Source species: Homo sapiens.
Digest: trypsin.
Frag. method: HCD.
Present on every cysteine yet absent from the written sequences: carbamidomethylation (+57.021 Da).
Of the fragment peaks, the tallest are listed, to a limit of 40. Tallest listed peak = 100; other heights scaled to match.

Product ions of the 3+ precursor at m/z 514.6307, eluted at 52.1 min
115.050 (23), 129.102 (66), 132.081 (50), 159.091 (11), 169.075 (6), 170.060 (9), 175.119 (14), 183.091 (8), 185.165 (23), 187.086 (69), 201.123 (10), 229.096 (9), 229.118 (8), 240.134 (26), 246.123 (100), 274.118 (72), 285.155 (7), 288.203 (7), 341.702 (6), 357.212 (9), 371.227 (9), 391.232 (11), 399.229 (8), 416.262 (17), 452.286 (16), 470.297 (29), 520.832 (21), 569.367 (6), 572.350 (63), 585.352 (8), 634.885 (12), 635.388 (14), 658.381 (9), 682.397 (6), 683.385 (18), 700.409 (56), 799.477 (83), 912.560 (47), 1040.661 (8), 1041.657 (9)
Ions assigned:
175.119  y1 +R
288.203  y2 +L
416.262  y3 +Q
572.350  y5 +GV
700.409  y6 +Q
799.477  y7 +V
912.560  y8 +I
1040.661  y9 +K
520.832  y9++
585.352  y10++ +E
634.885  y11++ +V
274.118  b2 +SW
683.385  y6-NH3
246.123  a2
201.123  internal VE-CO
229.118  internal VE
285.155  internal VQG
357.212  internal VEK
371.227  internal EKI
470.297  internal VEKI
159.091  imm W
635.388  y11++ 13C
1041.657  y9 13C
Leading candidate: SWVEKIVQGVQLR
Reliability: confident, 99%
Also possible: nothing close
Mods: none | Chemical formula: C70H116N20O19 | Precursor error: -1.5 ppm | Matched intensity: 64% | Bond coverage: 10 of 12 | Source protein: Brain-specific serine protease 4 (PRSS22, Q9GZN4) | Location: 283-295 | Order taken from the database: S1-W2, G9-V10